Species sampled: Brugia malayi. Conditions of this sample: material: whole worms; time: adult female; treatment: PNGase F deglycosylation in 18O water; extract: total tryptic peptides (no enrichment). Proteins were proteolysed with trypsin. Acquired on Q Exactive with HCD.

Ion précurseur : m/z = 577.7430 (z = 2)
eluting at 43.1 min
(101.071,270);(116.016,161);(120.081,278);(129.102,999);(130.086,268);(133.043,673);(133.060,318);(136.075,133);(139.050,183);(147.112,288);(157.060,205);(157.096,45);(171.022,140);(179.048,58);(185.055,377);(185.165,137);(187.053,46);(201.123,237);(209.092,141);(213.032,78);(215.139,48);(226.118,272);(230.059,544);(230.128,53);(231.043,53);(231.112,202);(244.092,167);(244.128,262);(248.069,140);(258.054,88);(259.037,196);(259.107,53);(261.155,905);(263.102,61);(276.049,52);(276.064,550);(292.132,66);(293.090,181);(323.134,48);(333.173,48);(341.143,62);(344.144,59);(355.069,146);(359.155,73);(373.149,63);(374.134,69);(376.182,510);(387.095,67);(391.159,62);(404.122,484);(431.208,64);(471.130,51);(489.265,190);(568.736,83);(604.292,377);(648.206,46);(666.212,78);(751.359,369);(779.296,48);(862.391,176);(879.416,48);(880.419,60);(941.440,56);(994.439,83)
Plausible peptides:
1. C(+57.02)DQFDIDNK, 99%
Elemental formula: C47H71N13O19S | Monoisotopic mass: 1153.4710 Da | Explained intensity: 63% | Bond coverage: 8 of 8 | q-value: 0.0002 | Species: Brugia malayi | Residues the ladder does not order: none
Peaks accounted for:
(101.071,270) Q immonium;(116.016,161) n/a;(120.081,278) F immonium;(129.102,999) y1-H2O;(130.086,268) y1-NH3;(133.043,673) a1;(133.060,318) n/a;(136.075,133) n/a;(139.050,183) n/a;(147.112,288) y1;(157.060,205) n/a;(157.096,45) n/a;(171.022,140) n/a;(179.048,58) n/a;(185.055,377) n/a;(185.165,137) n/a;(187.053,46) n/a;(201.123,237) n/a;(209.092,141) n/a;(213.032,78) n/a;(215.139,48) n/a;(226.118,272) n/a;(230.059,544) n/a;(230.128,53) n/a;(231.043,53) n/a;(231.112,202) n/a;(244.092,167) internal DQ;(244.128,262) y2-NH3;(248.069,140) a2;(258.054,88) b2-H2O;(259.037,196) n/a;(259.107,53) n/a;(261.155,905) y2;(263.102,61) internal FD;(276.049,52) n/a;(276.064,550) b2;(292.132,66) n/a;(293.090,181) n/a;(323.134,48) n/a;(333.173,48) n/a;(341.143,62) n/a;(344.144,59) internal DID;(355.069,146) n/a;(359.155,73) y3-NH3;(373.149,63) n/a;(374.134,69) n/a;(376.182,510) y3;(387.095,67) b3-NH3;(391.159,62) internal DQF;(404.122,484) b3;(431.208,64) y7-H2O++;(471.130,51) n/a;(489.265,190) y4;(568.736,83) prec-H2O++;(604.292,377) y5;(648.206,46) b5-H2O;(666.212,78) b5;(751.359,369) y6;(779.296,48) b6;(862.391,176) y7-NH3;(879.416,48) y7;(880.419,60) n/a;(941.440,56) n/a;(994.439,83) y8